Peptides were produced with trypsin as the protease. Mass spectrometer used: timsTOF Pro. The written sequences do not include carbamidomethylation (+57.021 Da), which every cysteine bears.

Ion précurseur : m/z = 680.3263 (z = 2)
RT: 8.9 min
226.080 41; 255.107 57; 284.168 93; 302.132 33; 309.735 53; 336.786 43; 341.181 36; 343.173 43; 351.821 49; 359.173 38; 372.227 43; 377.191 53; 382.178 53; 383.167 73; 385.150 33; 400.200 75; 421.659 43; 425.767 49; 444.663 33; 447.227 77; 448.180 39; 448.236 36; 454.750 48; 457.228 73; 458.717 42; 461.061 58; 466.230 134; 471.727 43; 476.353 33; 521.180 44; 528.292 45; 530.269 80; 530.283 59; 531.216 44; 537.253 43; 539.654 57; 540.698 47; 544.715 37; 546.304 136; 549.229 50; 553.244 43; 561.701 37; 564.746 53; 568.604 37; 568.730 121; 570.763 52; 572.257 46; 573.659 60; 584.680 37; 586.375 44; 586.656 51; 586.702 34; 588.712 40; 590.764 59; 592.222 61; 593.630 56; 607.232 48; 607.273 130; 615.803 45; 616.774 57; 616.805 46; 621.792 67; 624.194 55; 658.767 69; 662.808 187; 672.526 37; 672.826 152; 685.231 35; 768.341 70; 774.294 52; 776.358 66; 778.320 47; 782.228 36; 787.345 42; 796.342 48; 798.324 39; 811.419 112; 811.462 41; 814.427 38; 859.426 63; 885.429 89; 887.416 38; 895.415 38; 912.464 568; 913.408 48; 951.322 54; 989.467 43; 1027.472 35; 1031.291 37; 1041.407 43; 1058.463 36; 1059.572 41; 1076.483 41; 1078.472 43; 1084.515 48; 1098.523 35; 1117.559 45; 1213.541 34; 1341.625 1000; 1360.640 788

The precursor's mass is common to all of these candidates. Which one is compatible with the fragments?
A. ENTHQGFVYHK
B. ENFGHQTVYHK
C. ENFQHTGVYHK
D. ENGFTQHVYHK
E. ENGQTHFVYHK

The peptide is ENGFTQHVYHK (D). Tally of matched b and y ions: 8 for A, 10 for B, 8 for C, 13 for D and 9 for E.

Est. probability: 0.99
Annotation: 912.464 [y7]; 546.304 [y4]; 607.273 [b10^2]; 811.419 [y6]; 284.168 [y2]; 530.269 [y8^2]; 447.227 [y3]; 400.200 [internal HVY]; 549.229 [b5]; 796.342 [b7-18]; 913.408 [b8]; 528.292 [y4-18]; 615.803 [y10^2]; 531.216 [b5-18]; 537.253 [internal HVYH]; 226.080 [b2-18]; 1076.483 [b9]; 448.180 [b4]; 895.415 [b8-18]; 1058.463 [b9-18]; 1213.541 [b10]